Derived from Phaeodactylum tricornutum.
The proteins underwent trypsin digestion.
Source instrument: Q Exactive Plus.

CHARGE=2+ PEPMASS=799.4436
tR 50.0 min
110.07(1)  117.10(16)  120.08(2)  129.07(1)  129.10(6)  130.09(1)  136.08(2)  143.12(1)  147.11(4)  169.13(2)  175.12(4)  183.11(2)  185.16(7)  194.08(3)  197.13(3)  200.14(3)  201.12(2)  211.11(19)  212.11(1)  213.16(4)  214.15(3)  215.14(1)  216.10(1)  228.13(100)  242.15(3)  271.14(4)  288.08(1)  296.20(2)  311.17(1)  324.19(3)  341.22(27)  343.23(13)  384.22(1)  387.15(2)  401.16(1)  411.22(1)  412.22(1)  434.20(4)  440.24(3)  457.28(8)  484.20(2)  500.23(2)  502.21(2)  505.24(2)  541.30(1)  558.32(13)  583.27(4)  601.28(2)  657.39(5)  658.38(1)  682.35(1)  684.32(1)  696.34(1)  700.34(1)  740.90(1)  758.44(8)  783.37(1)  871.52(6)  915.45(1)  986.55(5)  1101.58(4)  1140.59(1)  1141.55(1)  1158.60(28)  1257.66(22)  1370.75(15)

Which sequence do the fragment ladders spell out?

For precursor m/z 799.4436 and charge 2+: neutral mass 1596.873 Da.

Start at 19.018 (water plus a proton) and follow the y series from the C-terminus:
y1 147.11: +128.09 = K
y3 343.23: +196.12 = a gap, perhaps P + V
y4 457.28: +114.05 = N
y5 558.32: +101.04 = T
y6 657.39: +99.07 = V
y7 758.44: +101.05 = T
y8 871.52: +113.08 = L/I
y9 986.55: +115.03 = D
y10 1101.58: +115.03 = D
y11 1158.60: +57.02 = G
y12 1257.66: +99.06 = V
y13 1370.75: +113.09 = L/I
Going from the last y ion to the whole peptide (MH+): 227.13 = a gap, perhaps A + R, or L/I + N, or Q + V

b series from the N-terminal end, starting value H+ (1.007):
b2 228.13: +227.12 = a gap, perhaps A + R, or L/I + N, or Q + V
b3 341.22: +113.09 = L/I

What the steps support is (227.12 Da)LVGDDLTVTN(196.12 Da)K; they leave the rest open. Read L as L or I.

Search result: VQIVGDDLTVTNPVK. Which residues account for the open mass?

- VQ: calculated 227.127, observed 227.12
- PV: calculated 196.121, observed 196.12
Calculated mass 1596.872 Da; observed 1596.873 Da.

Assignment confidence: 0.99
Interpreted peaks:
  129.10 y(1)-H2O
  130.09 y(1)-NH3
  147.11 y(1)
  169.13 PV-CO internal
  183.11 TV-H2O internal
  185.16 IV-CO internal
  197.13 PV internal
  200.14 a(2)
  201.12 TV internal
  211.11 b(2)-NH3
  213.16 IV internal
  214.15 QI-CO internal
  215.14 LT internal
  216.10 TN internal
  228.13 b(2)
  242.15 QI internal
  288.08 GDD internal
  311.17 NPV internal
  324.19 b(3)-NH3
  341.22 b(3)
  343.23 y(3)
  387.15 VGDD internal
  401.16 GDDL internal
  412.22 VTNP internal
  457.28 y(4)
  541.30 y(5)-NH3
  558.32 y(5)
  657.39 y(6)
  740.90 y(14)-H2O++
  758.44 y(7)
  871.52 y(8)
  986.55 y(9)
  1101.58 y(10)
  1140.59 y(11)-H2O
  1158.60 y(11)
  1257.66 y(12)
  1370.75 y(13)